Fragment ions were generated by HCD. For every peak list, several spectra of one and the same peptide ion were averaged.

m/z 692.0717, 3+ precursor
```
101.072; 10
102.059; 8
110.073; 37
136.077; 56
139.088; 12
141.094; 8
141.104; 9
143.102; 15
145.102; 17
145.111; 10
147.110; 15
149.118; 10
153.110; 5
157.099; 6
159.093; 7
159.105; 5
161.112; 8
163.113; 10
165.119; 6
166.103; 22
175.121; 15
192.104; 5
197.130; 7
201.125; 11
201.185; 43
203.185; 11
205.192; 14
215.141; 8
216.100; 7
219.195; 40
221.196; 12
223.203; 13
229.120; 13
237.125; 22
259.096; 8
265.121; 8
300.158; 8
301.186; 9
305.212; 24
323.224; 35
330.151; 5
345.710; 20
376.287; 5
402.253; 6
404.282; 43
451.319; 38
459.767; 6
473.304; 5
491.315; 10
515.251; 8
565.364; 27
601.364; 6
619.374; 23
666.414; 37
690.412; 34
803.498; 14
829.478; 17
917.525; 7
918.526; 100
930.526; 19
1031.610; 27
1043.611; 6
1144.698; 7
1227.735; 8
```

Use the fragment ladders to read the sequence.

Neutral mass 2073.193 Da (precursor m/z 692.0717, 3+).

y ions read from the C-terminal end; the starting point is water plus a proton (19.018):
y1 451.319: +432.301 = K(+304.21)
y2 565.364: +114.045 = N
y3 666.414: +101.050 = T
y4 829.478: +163.064 = Y
y5 930.526: +101.048 = T
y6 1043.611: +113.085 = L/I
From the last y ion to the whole peptide (MH+): 1030.59 = residues not identified by this step

b ladder, read from the N-terminal end, beginning with a proton (1.007):
b1 404.282: +403.275 = V with the terminal +304.21
b2 491.315: +87.033 = S
b3 619.374: +128.059 = Q
b4 690.412: +71.038 = A
b5 803.498: +113.086 = L/I
b6 918.526: +115.028 = D
b7 1031.610: +113.084 = L/I
b8 1144.698: +113.088 = L/I

The matching sequence is [iTRAQ8plex]-VSQALDILTYTNK[iTRAQ8plex], which has a calculated mass of 2073.193 Da. Telling L from I takes more than these masses.

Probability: 99%
Explained peaks:
918.526,b6
136.077,imm(Y)
404.282,b1
451.319,y1
666.414,y3
690.412,b4
565.364,y2
1031.610,b7
305.212,intact tag
619.374,b3
237.125,internal TY-CO
930.526,y5
829.478,y4
803.498,b5
229.120,internal LD
201.125,internal LD-CO
101.072,imm(Q)
491.315,b2
265.121,internal TY
300.158,internal ALD
1227.735,b9-H2O
215.141,internal LT
197.130,internal LT-H2O
216.100,internal SQ
1144.698,b8
1043.611,y6
601.364,b3-H2O
473.304,b2-H2O
376.287,a1